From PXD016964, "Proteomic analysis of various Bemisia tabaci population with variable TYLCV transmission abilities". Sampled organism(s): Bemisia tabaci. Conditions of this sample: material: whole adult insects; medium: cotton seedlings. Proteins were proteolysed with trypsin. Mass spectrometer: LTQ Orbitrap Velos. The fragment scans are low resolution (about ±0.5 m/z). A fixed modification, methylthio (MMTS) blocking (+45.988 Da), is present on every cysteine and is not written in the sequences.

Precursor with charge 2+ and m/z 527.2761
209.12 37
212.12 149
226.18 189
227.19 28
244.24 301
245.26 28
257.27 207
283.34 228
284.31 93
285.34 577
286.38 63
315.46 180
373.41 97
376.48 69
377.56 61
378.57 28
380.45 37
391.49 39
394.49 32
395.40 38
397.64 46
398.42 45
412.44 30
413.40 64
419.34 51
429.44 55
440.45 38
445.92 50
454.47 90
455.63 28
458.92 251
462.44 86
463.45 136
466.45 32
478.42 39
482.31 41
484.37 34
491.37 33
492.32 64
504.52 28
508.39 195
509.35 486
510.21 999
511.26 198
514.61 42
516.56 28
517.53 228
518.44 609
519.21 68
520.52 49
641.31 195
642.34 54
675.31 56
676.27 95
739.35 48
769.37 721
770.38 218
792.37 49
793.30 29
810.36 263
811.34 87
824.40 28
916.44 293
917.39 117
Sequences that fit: {"HFKDPNAPK": "almost certain"}
Chemical formula: C48H72N14O13
Calculated monoisotopic mass: 1052.5403 Da
Share of listed intensity explained: 52%
Order not fixed by the main ion series: D4-N6, P8-K9
Matched peaks:
209.12 37 none
212.12 149 none
226.18 189 y2-H2O
227.19 28 none
244.24 301 y2
245.26 28 none
257.27 207 a2
283.34 228 none
284.31 93 none
285.34 577 none
286.38 63 none
315.46 180 none
373.41 97 none
376.48 69 none
377.56 61 none
378.57 28 none
380.45 37 none
391.49 39 none
394.49 32 none
395.40 38 none
397.64 46 none
398.42 45 none
412.44 30 none
413.40 64 none
419.34 51 none
429.44 55 none
440.45 38 none
445.92 50 none
454.47 90 none
455.63 28 none
458.92 251 y8++
462.44 86 none
463.45 136 none
466.45 32 none
478.42 39 none
482.31 41 none
484.37 34 none
491.37 33 none
492.32 64 none
504.52 28 none
508.39 195 none
509.35 486 none
510.21 999 b4-H2O
511.26 198 none
514.61 42 none
516.56 28 none
517.53 228 none
518.44 609 precursor-H2O++
519.21 68 none
520.52 49 none
641.31 195 y6
642.34 54 y6 isotope
675.31 56 none
676.27 95 none
739.35 48 b6
769.37 721 y7
770.38 218 y7 isotope
792.37 49 b7-H2O
793.30 29 none
810.36 263 b7
811.34 87 b7 isotope
824.40 28 none
916.44 293 y8
917.39 117 y8 isotope